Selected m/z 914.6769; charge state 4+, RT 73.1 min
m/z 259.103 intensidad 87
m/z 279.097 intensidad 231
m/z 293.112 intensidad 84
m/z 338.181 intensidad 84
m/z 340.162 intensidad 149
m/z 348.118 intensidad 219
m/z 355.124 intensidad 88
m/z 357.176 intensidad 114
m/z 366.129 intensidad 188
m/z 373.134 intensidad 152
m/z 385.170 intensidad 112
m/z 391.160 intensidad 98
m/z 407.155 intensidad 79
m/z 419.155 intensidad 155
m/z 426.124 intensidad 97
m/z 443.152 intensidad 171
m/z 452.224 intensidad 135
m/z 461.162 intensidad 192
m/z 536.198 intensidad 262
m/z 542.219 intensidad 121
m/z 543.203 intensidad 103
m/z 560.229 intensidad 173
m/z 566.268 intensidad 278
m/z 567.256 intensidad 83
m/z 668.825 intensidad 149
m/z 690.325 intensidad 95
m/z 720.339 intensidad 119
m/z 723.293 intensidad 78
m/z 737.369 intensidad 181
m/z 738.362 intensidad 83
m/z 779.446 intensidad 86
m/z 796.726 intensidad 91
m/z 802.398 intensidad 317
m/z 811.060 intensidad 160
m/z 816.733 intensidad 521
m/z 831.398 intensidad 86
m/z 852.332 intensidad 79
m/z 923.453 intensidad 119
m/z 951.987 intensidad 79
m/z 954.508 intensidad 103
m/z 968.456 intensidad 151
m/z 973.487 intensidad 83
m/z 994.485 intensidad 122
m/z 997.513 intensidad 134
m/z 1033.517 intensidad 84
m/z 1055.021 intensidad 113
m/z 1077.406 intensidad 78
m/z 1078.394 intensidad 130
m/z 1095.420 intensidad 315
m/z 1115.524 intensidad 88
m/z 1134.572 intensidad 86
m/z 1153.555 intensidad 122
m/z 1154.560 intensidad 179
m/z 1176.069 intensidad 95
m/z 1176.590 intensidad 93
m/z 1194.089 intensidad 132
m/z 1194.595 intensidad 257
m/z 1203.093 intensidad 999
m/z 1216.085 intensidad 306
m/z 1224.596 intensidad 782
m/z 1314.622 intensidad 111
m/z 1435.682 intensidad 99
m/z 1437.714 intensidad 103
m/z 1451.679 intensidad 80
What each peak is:
ion	m/z
b3	259.103
int PGGQ	340.162
int ENE-H2O	355.124
int NEI	357.176
int ENE	373.134
int YEN	407.155
b5-H2O	443.152
b5	461.162
int YENE	536.198
b6-H2O	542.219
b6-NH3	543.203
b6	560.229
b7	723.293
y7	779.446
y22³⁺	816.733
b8	852.332
y17²⁺	973.487
y9	997.513
y18²⁺	1055.021
b10-H2O	1077.406
b10-NH3	1078.394
b10	1095.420
y10	1134.572
y21²⁺	1176.069
y22-NH3²⁺	1216.085
y22²⁺	1224.596
Top hit: SGNSDVYENEIPGGQYTNLHFQAHSMGLGSK(+43.01)FK
How sure: 30%
Alternatives: n/a

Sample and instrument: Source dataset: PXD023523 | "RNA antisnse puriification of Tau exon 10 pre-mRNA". Organism(s): Homo sapiens. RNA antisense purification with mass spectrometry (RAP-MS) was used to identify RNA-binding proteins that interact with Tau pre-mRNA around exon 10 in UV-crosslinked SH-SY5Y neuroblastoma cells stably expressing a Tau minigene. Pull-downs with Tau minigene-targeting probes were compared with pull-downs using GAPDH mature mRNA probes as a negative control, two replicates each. The sample: strain: SH-SY5Y; material: cells; genotype: stably expressing Tau minigene; treatment: GAPDH mRNA probe pull-down (control); extract: RNA antisense purification after UV crosslinking. The proteins were cleaved with trypsin. Instrument = Q Exactive HF; fragmentation = HCD.